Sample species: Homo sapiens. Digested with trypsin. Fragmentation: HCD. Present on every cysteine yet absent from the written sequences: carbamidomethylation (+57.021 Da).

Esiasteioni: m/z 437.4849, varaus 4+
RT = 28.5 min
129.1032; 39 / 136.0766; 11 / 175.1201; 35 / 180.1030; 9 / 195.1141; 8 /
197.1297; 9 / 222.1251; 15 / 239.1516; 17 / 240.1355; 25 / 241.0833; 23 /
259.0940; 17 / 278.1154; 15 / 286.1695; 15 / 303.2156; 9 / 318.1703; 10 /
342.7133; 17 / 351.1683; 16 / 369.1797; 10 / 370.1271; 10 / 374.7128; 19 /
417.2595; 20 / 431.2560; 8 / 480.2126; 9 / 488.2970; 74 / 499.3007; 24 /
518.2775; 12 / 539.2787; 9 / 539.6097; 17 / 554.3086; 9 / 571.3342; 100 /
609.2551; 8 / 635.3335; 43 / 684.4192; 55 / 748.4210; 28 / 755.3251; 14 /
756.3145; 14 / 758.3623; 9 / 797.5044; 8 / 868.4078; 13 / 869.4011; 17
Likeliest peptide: IQKEEEEILM[Oxidation]ANKR, high
Calculated mass: 1745.8982 Da
Matched intensity: 58%
Protein: Angiomotin (AMOT, Q4VCS5)
Organism: Homo sapiens
Neutral mass: 1745.910 Da
Assigned peaks: 175.1201 = y1; 286.1695 = y5-CH4SO(2+); 303.2156 = y2; 318.1703 = y5(2+); 342.7133 = y6-CH4SO(2+); 374.7128 = y6(2+); 417.2595 = y3; 431.2560 = y7(2+); 488.2970 = y4; 571.3342 = y5-CH4SO; 635.3335 = y5; 684.4192 = y6-CH4SO; 748.4210 = y6; 797.5044 = y7-CH4SO; 868.4078 = b7-H2O; 869.4011 = b7-NH3